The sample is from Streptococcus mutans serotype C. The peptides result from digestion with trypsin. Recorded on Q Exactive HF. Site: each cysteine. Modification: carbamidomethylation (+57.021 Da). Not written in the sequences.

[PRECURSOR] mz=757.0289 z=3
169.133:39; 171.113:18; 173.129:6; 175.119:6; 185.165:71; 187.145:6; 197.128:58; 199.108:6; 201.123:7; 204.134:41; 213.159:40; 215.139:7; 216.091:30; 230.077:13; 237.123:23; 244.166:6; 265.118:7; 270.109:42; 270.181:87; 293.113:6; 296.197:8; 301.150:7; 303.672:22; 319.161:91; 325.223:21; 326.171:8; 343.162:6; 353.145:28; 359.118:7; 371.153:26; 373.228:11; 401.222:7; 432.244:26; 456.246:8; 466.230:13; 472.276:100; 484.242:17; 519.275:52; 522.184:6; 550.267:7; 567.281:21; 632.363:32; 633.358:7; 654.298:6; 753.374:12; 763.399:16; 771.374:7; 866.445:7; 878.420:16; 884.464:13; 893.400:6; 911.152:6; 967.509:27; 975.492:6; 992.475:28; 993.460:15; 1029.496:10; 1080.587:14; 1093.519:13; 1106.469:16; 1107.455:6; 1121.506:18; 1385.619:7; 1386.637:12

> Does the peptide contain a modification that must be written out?
Affirmative: deamidation on N19.

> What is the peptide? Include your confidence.
VIGMPGDTITYENDMLSIN(deam)GK (secure)

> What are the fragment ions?
- 171.113: IG internal
- 173.129: LS-CO internal
- 185.165: a2
- 187.145: TI-CO internal
- 197.128: TI-H2O internal
- 201.123: LS internal
- 204.134: y2
- 213.159: b2
- 215.139: TI internal
- 230.077: ND internal
- 237.123: TY-CO internal
- 265.118: TY internal
- 270.109: PGD internal
- 270.181: b3
- 293.113: YE internal
- 301.150: y3-H2O
- 319.161: y3
- 359.118: END internal
- 371.153: PGDT internal
- 373.228: a4
- 401.222: b4
- 432.244: y4
- 484.242: PGDTI internal
- 519.275: y5
- 522.184: YEND internal
- 632.363: y6
- 763.399: y7
- 771.374: b8
- 866.445: b9-H2O
- 878.420: y8
- 884.464: b9
- 992.475: y9
- 1121.506: y10
- 1385.619: y12